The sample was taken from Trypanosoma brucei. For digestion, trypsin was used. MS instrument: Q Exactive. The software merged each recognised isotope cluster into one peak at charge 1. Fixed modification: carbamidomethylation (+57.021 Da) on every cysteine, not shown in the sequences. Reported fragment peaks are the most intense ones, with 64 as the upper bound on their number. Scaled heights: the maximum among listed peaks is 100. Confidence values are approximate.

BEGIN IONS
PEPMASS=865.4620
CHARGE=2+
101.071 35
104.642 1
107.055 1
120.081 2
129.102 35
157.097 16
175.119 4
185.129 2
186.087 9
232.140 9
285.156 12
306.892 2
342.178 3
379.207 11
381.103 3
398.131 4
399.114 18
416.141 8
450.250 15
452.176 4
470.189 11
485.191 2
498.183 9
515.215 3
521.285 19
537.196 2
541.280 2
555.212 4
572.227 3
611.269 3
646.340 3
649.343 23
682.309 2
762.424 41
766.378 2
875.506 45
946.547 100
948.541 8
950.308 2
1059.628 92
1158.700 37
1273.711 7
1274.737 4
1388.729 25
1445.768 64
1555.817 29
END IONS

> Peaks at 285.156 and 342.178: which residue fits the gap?
A difference of 57.022 is observed; it matches glycine (G), residue mass 57.021.

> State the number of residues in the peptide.
Peptide length = 17 residues.

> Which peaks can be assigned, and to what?
175.119 is y1 +R | 232.140 is y2 +G | 379.207 is y3 +F | 450.250 is y4 +A | 521.285 is y5 +A | 649.343 is y6 +Q | 762.424 is y7 +L | 875.506 is y8 +L | 946.547 is y9 +A | 1059.628 is y10 +I | 1158.700 is y11 +V | 1273.711 is y12 +D | 1388.729 is y13 +N[Deamidated] | 1445.768 is y14 +G | 157.097 is b2 +GV | 285.156 is b3 +Q | 342.178 is b4 +G | 572.227 is b6 +N[Deamidated]D | 1555.817 is b16 | 555.212 is b6-NH3 | 766.378 is b8-H2O | 129.102 is a2 | 185.129 is internal IA | 186.087 is internal QG | 416.141 is internal QGN[Deamidated]D | 101.071 is imm. Q | 120.081 is imm. F

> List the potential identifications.
GVQGN[Deamidated]DVIALLQAAFGR, 0.99

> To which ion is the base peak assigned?
The signal at m/z 946.547 corresponds to y9, namely the last 9 residues (ALLQAAFGR), charge 1+.

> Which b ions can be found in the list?
b2, b3, b4, b6 and b16.